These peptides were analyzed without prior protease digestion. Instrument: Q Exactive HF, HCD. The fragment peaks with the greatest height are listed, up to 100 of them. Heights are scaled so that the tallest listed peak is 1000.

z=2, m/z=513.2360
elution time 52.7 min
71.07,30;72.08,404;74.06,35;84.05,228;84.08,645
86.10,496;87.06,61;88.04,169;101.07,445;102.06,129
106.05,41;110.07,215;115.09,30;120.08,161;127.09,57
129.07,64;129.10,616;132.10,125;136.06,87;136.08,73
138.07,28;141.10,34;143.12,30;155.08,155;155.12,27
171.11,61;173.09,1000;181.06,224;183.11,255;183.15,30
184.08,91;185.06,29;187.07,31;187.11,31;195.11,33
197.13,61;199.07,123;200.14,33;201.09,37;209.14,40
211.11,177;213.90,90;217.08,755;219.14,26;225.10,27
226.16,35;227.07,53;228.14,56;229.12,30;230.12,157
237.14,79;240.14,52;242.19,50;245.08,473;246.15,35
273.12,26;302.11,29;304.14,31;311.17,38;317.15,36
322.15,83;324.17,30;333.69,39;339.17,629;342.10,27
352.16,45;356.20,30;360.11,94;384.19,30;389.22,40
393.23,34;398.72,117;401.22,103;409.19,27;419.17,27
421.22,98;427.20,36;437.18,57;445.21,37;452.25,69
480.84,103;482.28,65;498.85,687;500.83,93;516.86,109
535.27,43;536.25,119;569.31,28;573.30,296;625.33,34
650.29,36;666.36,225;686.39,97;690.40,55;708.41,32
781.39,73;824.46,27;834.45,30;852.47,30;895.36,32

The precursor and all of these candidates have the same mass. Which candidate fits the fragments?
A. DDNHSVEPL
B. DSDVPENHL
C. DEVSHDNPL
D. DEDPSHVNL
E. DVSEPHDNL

Final answer: D, DEDPSHVNL.

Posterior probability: 99%
Interpreted peaks:
| m/z | ion |
|---|---|
| 217.08 | a2 |
| 86.10 | Imm-L/I |
| 245.08 | b2 |
| 72.08 | Imm-V |
| 84.05 | Imm-E-H2O |
| 666.36 | y6 |
| 110.07 | Imm-H |
| 88.04 | a1 |
| 102.06 | Imm-E |
| 132.10 | y1 |
| 421.22 | int. PSHV |
| 360.11 | b3 |
| 322.15 | int. PSH |
| 781.39 | y7 |
| 482.28 | y4 |
| 87.06 | Imm-N |
| 437.18 | int. DPSH |
| 228.14 | y2-H2O |
| 227.07 | b2-H2O |
| 535.27 | int. PSHVN |
| 333.69 | y6²⁺ |
| 246.15 | y2 |
| 304.14 | int. PSH-H2O |
| 229.12 | y2-NH3 |
| 324.17 | int. SHV |
| 569.31 | y5 |
| 342.10 | b3-H2O |